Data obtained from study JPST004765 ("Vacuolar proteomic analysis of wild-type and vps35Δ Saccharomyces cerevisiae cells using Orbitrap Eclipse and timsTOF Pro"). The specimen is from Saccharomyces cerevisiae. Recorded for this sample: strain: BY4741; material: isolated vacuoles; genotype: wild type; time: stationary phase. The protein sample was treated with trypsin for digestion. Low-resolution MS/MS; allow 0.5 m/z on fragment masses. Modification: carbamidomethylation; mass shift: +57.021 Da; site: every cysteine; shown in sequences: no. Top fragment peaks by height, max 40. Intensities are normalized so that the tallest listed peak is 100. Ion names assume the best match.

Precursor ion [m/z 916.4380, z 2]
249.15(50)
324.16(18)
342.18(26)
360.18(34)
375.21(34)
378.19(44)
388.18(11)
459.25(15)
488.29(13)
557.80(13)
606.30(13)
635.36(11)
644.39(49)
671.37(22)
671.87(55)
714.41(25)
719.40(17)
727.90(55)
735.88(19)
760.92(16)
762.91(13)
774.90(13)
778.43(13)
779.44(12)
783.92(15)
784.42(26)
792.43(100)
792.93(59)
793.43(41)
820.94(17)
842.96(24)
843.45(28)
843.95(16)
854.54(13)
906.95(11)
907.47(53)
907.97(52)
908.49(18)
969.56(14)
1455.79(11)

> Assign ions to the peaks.
249.15 y2+, 378.19 y3+, 606.30 y5+, 375.21 b3+, 488.29 b4+, 644.39 b5+, 854.54 b7+, 969.56 b8+, 671.37 b11++, 727.90 b12++, 792.43 b13++, 842.96 b14++, 360.18 y3-H2O+, 907.47 precursor-H2O++

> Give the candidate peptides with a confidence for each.
NLM[Oxidation]IRPLDEQDIETE
Estimated confidence: 99%

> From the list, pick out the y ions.
y2, y3 and y5.

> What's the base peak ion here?
What appears at m/z 792.43 is b13++, namely the first 13 residues (NLMIRPLDEQDIE), charge 2+.

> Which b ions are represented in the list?
b3, b4, b5, b7, b8, b11, b12, b13 and b14.

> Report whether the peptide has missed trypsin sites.
Missed sites: 0.